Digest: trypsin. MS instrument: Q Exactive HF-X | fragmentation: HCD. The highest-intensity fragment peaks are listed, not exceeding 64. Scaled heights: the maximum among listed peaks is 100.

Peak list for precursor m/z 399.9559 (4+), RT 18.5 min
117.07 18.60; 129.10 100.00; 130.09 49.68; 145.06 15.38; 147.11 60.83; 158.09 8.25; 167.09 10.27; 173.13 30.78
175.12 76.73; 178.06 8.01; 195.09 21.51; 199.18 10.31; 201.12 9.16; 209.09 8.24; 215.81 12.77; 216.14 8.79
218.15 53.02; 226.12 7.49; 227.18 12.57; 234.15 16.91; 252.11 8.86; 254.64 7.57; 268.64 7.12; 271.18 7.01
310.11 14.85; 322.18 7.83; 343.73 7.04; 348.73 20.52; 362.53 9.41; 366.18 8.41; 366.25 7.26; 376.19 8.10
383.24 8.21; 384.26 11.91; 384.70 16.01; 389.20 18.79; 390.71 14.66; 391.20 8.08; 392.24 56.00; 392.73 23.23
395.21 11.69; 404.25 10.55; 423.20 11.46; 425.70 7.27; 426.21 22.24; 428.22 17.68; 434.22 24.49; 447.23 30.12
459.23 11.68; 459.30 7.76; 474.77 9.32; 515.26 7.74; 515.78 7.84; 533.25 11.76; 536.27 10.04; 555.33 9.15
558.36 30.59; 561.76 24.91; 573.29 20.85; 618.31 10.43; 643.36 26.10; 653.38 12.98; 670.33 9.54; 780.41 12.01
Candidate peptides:
1) GSLGHDIHHPRGDAK (confidence 0.99)
Elemental formula: C67H105N25O21; Calculated mass: 1595.7917 Da; Error: +1.8 ppm; Cleavages seen: 10 of 14; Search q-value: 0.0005; Precursor neutral mass: 1595.794 Da
Peak labels: {"129.10": "y_1-H2O", "147.11": "y_1", "218.15": "y_2", "130.09": "y_1-NH3", "447.23": "y_12+++", "643.36": "y_6", "434.22": "b_5-H2O", "426.21": "PRGD internal", "573.29": "y_10++", "117.07": "a_2", "428.22": "y_11+++", "145.06": "b_2", "310.11": "GHD internal", "390.71": "y_7++", "780.41": "y_7", "423.20": "LGHD internal", "167.09": "y_3++", "670.33": "y_12++", "201.12": "y_2-NH3", "366.18": "HDI internal", "515.78": "y_9++", "322.18": "y_6++"}